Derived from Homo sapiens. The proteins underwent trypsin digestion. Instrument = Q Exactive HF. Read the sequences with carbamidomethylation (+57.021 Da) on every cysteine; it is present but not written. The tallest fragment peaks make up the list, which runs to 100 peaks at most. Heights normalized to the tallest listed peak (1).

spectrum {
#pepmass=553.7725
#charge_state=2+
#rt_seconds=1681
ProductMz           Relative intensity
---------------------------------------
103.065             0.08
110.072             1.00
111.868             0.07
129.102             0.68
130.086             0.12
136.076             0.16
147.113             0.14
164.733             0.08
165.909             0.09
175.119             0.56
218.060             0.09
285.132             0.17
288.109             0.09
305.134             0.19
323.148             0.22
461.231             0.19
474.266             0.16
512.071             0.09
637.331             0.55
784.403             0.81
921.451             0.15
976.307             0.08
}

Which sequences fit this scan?
- GQHFYAVER, high

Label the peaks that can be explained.
imm(H) at 110.072, imm(Y) at 136.076, y_1 at 175.119, b_3-H2O at 305.134, b_3 at 323.148, y_7(2+) at 461.231, y_4 at 474.266, y_5 at 637.331, y_6 at 784.403, y_7 at 921.451

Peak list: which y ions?
y1, y4, y5, y6 and y7.

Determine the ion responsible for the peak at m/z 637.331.
m/z 637.331 is y_5: the last 5 residues (YAVER), charge 1+.

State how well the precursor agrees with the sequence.
Error in ppm: 0.0 (calculated m/z 553.7725).